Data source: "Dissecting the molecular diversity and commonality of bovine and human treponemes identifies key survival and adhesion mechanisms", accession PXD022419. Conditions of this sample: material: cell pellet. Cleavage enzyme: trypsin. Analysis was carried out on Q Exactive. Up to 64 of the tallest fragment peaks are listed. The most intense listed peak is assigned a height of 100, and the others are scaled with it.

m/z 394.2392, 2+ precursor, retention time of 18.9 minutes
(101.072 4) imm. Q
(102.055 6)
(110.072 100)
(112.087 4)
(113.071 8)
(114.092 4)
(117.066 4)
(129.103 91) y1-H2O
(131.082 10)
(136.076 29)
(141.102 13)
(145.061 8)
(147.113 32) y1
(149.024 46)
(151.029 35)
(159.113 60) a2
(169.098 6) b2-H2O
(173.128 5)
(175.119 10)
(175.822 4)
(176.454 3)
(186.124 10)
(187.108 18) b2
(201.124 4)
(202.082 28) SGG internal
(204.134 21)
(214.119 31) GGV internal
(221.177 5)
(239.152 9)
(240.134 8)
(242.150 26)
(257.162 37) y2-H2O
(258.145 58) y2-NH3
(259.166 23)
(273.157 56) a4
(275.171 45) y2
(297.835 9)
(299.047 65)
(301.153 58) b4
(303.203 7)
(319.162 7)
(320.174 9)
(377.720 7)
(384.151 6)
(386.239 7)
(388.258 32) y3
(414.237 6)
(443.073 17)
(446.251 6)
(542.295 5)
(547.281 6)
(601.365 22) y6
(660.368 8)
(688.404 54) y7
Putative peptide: VSGGVIQK
P(correct): 0.99
Lower-ranked matches: none
PTMs: none; Elemental formula: C34H62N10O11; Explained intensity: 53%; Backbone bonds with an ion: 6 of 7; Source protein: Probable GTP-binding protein EngB (engB, A0A0B7GTM2); Location: 100-107; Measured neutral mass: 786.464 Da; Residues whose order the peaks leave open: none